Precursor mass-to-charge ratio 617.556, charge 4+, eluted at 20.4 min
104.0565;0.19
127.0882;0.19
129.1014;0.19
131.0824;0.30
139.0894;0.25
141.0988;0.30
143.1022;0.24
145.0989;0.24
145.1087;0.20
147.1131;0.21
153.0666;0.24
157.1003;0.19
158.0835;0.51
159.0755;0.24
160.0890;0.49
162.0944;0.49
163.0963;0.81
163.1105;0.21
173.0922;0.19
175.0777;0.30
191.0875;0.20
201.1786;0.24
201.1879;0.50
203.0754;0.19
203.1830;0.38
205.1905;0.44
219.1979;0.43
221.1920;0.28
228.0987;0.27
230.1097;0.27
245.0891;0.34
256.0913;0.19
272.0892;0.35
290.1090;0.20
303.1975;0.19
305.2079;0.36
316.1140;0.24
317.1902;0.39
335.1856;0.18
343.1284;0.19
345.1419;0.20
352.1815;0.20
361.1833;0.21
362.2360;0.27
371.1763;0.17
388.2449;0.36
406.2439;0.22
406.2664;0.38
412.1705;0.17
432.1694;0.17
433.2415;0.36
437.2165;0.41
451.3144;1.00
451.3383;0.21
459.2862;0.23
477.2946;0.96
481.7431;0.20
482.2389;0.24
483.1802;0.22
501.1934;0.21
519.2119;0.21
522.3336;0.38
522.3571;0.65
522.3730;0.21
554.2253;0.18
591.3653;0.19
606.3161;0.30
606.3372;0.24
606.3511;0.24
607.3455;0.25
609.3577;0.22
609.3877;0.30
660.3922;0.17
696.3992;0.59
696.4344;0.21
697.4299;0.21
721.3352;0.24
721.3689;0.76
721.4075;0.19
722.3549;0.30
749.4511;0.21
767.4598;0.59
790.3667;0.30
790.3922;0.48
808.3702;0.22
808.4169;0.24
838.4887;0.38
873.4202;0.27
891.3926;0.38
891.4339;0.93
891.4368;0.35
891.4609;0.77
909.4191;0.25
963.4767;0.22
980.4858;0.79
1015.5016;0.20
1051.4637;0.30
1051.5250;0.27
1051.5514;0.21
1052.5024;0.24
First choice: [+304.2054]-TAEDSTAAMSSDSAAASSAK[+304.2054] - 0.99
Mods: an iTRAQ 8-plex tag on the N-terminus and an iTRAQ 8-plex tag on K20
Formula: C85[13C]14H167N27[15N]2O41S
Calculated monoisotopic mass: 2466.2005 Da
Intensity explained: 25%
Bond coverage: 11 of 19
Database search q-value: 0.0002
From protein: RNA-binding protein 47 (RBM47, A0ABI7YPA3)
Protein's organism: Felis catus
Precursor neutral mass: 2466.195 Da
Order not fixed by the main ion series: S5-A7, M9-A14, A16-S17
Fragment matches: 451.3144 y1, 477.2946 b2, 980.4858 b7, 721.3689 b4, 522.3571 y2, 767.4598 y5, 790.3922 b5-H2O, 406.2664 b1, 838.4887 y6, 891.4368 b6-H2O, 609.3877 y3, 1051.5250 b8, 316.1140 internal AED, 606.3372 b3, 459.2862 b2-H2O, 749.4511 y5-H2O, 345.1419 internal DSAA

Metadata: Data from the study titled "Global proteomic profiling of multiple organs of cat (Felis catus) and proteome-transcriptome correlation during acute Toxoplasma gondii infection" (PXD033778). The biological material was derived from Felis catus. For digestion, trypsin was used. Instrument = TripleTOF 5600.